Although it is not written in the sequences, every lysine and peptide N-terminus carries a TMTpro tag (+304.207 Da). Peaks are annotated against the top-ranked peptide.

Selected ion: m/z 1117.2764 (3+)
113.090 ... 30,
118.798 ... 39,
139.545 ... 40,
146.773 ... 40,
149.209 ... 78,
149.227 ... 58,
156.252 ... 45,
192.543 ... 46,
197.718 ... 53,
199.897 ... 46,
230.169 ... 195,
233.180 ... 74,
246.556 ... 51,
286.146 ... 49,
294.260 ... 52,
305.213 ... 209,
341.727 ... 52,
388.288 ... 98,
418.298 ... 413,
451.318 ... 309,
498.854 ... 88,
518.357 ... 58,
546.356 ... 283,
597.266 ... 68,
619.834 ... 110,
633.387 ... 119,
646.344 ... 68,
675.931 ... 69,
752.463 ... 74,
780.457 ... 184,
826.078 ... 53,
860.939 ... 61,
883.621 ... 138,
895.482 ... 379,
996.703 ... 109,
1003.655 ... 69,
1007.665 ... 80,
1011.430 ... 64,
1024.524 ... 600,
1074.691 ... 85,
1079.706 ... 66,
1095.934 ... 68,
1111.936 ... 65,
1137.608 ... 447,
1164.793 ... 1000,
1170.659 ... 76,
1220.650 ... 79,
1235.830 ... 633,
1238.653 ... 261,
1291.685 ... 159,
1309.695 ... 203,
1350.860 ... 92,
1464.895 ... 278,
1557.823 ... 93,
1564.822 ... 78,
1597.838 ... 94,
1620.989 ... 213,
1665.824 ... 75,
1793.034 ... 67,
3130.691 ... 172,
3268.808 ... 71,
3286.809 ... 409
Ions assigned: {"305.21": "whole tag", "418.30": "b1", "451.32": "y1", "498.85": "y3++", "518.36": "a2", "546.36": "b2", "633.39": "b3", "675.93": "y7++", "752.46": "a4", "780.46": "b4", "883.62": "y2", "895.48": "b5", "996.70": "y3", "1024.52": "b6", "1095.93": "precursor-CH4SO+++", "1137.61": "b7", "1164.79": "y5", "1220.65": "b8-H2O", "1235.83": "y6", "1238.65": "b8", "1291.69": "b9-H2O", "1309.70": "b9", "1350.86": "y7", "1464.90": "y8", "1620.99": "y10", "1665.82": "b13-CH4SO", "1793.03": "y12"}
Best candidate: LQSFDEITAM(+15.99)TGDGVNDAPALKK (confidence 99%)
Modifications: oxidation on M10 | Formula: C128[13C]21H244N30[15N]6O47S | Theoretical neutral mass: 3348.8057 Da | Explained intensity: 70% | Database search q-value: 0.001 | Source protein: Sarcoplasmic/endoplasmic reticulum calcium ATPase 2 (Atp2a2, O55143) | Position in protein: 690-712 | Species: Mus musculus | Measured neutral mass: 3348.807 Da | Termini: one end was not made by the enzyme

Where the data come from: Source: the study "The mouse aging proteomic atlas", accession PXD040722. Origin (species): Mus musculus. Sample details: strain: C57BL/6J; genotype: wild type; mixed in run: ages 6, 15, 24 and 30 months. Proteins were subjected to digestion with trypsin. Recorded on Orbitrap Fusion Lumos.